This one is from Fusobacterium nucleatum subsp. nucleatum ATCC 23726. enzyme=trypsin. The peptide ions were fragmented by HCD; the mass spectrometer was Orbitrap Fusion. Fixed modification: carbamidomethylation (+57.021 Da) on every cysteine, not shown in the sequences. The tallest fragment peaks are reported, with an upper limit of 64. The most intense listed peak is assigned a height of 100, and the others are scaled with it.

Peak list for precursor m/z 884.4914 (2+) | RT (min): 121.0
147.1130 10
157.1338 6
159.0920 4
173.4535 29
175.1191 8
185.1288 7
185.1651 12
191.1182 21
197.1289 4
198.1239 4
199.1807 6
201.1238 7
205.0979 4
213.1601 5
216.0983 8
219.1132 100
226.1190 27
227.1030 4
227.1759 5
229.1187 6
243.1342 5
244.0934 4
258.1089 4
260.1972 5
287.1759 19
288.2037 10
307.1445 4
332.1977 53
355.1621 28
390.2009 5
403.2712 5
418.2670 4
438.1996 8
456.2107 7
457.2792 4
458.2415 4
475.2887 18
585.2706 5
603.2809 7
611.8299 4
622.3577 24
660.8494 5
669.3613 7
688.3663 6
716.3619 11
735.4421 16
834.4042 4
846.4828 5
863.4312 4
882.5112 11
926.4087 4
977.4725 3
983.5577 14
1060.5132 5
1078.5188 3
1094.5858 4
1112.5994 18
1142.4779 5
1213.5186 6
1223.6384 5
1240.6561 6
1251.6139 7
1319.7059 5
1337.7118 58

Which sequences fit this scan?
FAIVPQETFLFGGTIK - confident

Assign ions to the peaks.
147.1130	y1
260.1972	y2
418.2670	y4
475.2887	y5
622.3577	y6
735.4421	y7
882.5112	y8
983.5577	y9
1112.5994	y10
1240.6561	y11
1337.7118	y12
669.3613	y12²⁺
219.1132	b2
332.1977	b3
457.2792	y5-H2O
1094.5858	y10-H2O
1223.6384	y11-NH3
611.8299	y11-H2O²⁺
1319.7059	y12-H2O
660.8494	y12-NH3²⁺
191.1182	a2
157.1338	internal AI-CO
185.1288	internal AI
185.1651	internal IV-CO
197.1289	internal VP
198.1239	internal PQ-CO
205.0979	internal FG
213.1601	internal IV
216.0983	internal GGT
226.1190	internal PQ
258.1089	internal QE
355.1621	internal PQE
456.2107	internal PQET
603.2809	internal PQETF
716.3619	internal PQETFL